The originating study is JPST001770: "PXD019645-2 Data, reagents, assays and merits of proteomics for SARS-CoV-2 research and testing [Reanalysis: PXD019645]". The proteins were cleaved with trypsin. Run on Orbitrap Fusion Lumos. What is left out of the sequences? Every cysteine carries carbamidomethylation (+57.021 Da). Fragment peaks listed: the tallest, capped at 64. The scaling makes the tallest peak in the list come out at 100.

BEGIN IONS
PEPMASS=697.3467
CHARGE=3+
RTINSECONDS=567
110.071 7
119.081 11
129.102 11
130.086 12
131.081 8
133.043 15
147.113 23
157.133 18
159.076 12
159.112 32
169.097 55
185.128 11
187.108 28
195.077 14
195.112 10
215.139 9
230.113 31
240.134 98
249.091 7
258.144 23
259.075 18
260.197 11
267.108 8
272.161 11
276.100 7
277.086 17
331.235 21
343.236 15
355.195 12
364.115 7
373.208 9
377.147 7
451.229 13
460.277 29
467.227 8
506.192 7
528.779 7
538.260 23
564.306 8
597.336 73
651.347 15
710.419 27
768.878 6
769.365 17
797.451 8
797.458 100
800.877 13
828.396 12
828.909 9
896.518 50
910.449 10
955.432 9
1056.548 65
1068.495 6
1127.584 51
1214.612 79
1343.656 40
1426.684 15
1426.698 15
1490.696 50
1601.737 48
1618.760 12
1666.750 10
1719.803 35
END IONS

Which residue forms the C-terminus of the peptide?
K, that is, lysine.

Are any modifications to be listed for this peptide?
Yes. The peptide carries the following: oxidation on M7.

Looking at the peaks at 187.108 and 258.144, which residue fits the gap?
The residue mass of alanine (A) is 71.037, which matches the gap of 71.036.

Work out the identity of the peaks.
{"y1": 147.11, "y2": 260.20, "y3": 331.24, "y4": 460.28, "y5": 597.34, "y6": 710.42, "y7": 797.45, "y8": 896.52, "y9": 1056.55, "y9^2": 528.78, "y10": 1127.58, "y11": 1214.61, "y12": 1343.66, "y13": 1490.70, "y14": 1618.76, "y15": 1719.80, "b2": 187.11, "b3": 258.14, "y1-18": 129.10, "y1-17": 130.09, "y13-64": 1426.70, "y14-17": 1601.74, "y14-18^2": 800.88, "b2-18": 169.10, "b3-18": 240.13, "a2": 159.11, "int(SA-28)": 131.08, "int(AL-28)": 157.13, "int(SA)": 159.08, "int(AL)": 185.13, "int(LT)": 215.14, "int(TQ)": 230.11, "int(M[Oxidation]E-28)": 249.09, "int(M[Oxidation]E-18)": 259.08, "int(HE)": 267.11, "int(SAL)": 272.16, "int(QM[Oxidation])": 276.10, "int(M[Oxidation]E)": 277.09, "int(M[Oxidation]ES)": 364.12, "int(SALT)": 373.21, "int(TQM[Oxidation])": 377.15, "int(IHEA)": 451.23, "int(SIHE)": 467.23, "int(TQM[Oxidation]E)": 506.19, "imm. H": 110.07, "imm. C(cam)": 133.04}

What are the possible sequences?
VSALTQM[Oxidation]ESACVSIHEALK, 99%

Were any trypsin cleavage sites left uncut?
Missed sites: 0.